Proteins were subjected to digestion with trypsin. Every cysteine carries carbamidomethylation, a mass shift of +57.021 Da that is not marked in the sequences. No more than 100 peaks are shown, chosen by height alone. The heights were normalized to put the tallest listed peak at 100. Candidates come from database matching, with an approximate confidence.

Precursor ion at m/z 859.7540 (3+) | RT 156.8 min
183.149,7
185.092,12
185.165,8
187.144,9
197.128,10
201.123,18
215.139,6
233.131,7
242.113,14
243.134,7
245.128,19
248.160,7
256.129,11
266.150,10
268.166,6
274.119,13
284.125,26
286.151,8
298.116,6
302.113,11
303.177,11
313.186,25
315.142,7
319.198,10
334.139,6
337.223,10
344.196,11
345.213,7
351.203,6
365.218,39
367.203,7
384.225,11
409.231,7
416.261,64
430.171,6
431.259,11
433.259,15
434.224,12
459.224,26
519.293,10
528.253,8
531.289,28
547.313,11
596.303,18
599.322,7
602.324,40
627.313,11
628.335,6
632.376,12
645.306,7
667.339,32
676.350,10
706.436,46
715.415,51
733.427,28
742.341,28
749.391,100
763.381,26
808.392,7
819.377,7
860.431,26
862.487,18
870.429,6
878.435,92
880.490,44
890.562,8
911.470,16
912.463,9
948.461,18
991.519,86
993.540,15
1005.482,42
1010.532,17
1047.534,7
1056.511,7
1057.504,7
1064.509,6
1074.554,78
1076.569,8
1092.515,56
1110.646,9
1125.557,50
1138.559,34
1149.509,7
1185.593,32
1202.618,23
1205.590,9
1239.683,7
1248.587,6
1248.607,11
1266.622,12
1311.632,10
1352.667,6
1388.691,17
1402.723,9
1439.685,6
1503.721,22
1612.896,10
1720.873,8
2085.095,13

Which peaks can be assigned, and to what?
mz,ion
303.177,y2
416.261,y3
531.289,y4
266.150,y4(2+)
602.324,y5
749.391,y6
878.435,y7
991.519,y8
1138.559,y9
1266.622,y10
256.129,b3
384.225,b4
667.339,b7
911.470,b9
1010.532,b10
1125.557,b11
1311.632,b12
1439.685,b13
286.151,y2-NH3
1074.554,y9-CH4SO
1202.618,y10-CH4SO
1248.607,y10-H2O
1388.691,y11-CH4SO
1503.721,y12-CH4SO
367.203,b4-NH3
284.125,int PGE
313.186,int PSK
334.139,int FAD
344.196,int PFV
430.171,int DWQ
459.224,int PFVD
596.303,int PSKPGE
627.313,int PGEPFV
645.306,int PFVDW

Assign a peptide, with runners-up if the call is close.
#1 APSKPGEPFVDWQM(+15.99)LEFADIQR | high

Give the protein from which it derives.
Proteasome subunit alpha type (G4LZ69), residues 217 to 238.

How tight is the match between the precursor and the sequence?
The calculated value is m/z 859.7529, and the resulting error is +1.2 ppm.

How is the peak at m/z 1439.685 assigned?
m/z 1439.685 is identified as b13, representing the first 13 residues (APSKPGEPFVDWQ), charge 1+.